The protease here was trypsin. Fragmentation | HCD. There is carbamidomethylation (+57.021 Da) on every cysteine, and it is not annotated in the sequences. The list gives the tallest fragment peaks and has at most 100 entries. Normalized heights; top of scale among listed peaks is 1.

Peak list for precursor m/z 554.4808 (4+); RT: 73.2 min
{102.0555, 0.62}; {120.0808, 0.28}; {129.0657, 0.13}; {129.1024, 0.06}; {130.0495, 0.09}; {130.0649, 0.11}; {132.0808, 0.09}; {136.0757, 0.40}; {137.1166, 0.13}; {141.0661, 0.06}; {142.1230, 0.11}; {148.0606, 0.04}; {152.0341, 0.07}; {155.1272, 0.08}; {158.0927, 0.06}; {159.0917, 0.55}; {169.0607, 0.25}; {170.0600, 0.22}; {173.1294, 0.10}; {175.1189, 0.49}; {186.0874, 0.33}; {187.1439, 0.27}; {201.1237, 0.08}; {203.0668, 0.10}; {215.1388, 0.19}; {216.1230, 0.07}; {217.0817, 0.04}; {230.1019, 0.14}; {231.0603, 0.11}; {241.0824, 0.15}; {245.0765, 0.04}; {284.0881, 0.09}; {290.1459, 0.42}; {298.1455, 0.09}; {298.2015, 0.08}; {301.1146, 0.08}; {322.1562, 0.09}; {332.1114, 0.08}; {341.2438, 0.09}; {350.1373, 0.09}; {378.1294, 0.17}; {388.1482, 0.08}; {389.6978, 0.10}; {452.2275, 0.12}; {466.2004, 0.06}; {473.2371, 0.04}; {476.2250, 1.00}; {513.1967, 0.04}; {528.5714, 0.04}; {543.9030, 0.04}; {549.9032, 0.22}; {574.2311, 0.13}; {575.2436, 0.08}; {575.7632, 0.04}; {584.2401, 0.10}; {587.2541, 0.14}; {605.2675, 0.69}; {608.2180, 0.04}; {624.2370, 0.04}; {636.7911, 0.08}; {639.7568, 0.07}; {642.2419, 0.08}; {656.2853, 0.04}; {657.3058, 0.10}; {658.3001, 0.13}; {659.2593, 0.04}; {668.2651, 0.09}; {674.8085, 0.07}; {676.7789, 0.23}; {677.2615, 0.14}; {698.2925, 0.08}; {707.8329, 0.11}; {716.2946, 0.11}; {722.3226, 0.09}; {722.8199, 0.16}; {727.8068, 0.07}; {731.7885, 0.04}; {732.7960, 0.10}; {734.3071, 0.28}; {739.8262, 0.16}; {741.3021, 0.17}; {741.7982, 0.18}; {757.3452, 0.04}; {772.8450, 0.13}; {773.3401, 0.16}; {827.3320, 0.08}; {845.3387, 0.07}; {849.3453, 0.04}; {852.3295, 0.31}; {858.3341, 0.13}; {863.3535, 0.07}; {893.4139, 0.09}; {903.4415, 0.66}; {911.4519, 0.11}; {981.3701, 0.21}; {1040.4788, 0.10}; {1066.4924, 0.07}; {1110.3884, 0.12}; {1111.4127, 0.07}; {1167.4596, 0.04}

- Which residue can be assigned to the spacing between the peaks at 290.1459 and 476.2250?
  Gap 186.0791: tryptophan (W), residue mass 186.0793.

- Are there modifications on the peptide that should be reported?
  Nope.

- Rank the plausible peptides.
  GQDSIPHHSDYDEEEWDR, very high

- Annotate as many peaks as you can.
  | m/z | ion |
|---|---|
| 102.0555 | immonium E |
| 136.0757 | immonium Y |
| 158.0927 | a2 |
| 159.0917 | immonium W |
| 169.0607 | b2-17 |
| 175.1189 | y1 |
| 186.0874 | b2 |
| 230.1019 | y3-17^2 |
| 284.0881 | b3-17 |
| 290.1459 | y2 |
| 301.1146 | b3 |
| 388.1482 | b4 |
| 476.2250 | y3 |
| 587.2541 | y4-18 |
| 605.2675 | y4 |
| 668.2651 | b12-17^2 |
| 676.7789 | b12^2 |
| 716.2946 | y5-18 |
| 734.3071 | y5 |
| 741.3021 | b13^2 |
| 741.7982 | b13^2 isotope |
| 845.3387 | y6-18 |
| 863.3535 | y6 |

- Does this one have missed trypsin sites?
  Zero missed sites.